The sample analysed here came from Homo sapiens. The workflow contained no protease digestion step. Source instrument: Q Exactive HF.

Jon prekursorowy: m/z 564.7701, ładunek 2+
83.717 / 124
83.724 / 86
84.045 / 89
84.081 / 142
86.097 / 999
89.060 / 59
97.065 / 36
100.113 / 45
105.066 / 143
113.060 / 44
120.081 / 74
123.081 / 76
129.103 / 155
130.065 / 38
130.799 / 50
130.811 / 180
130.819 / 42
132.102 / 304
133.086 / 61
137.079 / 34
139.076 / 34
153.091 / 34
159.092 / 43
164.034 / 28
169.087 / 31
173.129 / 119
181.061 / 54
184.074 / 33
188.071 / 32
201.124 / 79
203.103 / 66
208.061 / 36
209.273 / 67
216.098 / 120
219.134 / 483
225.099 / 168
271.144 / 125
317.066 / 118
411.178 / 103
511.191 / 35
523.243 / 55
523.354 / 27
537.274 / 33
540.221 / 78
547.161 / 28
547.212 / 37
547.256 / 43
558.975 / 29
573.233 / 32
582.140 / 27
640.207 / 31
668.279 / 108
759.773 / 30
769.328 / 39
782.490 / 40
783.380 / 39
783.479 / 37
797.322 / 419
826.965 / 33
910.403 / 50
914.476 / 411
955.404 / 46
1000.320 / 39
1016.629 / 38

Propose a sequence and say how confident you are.
* SHWEQEISL (almost certain, 99%)

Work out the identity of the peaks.
m/z 86.097: immonium L/I
m/z 219.134: y2
m/z 797.322: b6
m/z 132.102: y1
m/z 225.099: b2
m/z 668.279: b5
m/z 411.178: b3
m/z 84.045: immonium E-H2O
m/z 201.124: y2-H2O
m/z 540.221: b4
m/z 910.403: b7
m/z 159.092: immonium W
m/z 769.328: a6
m/z 573.233: internal WEQE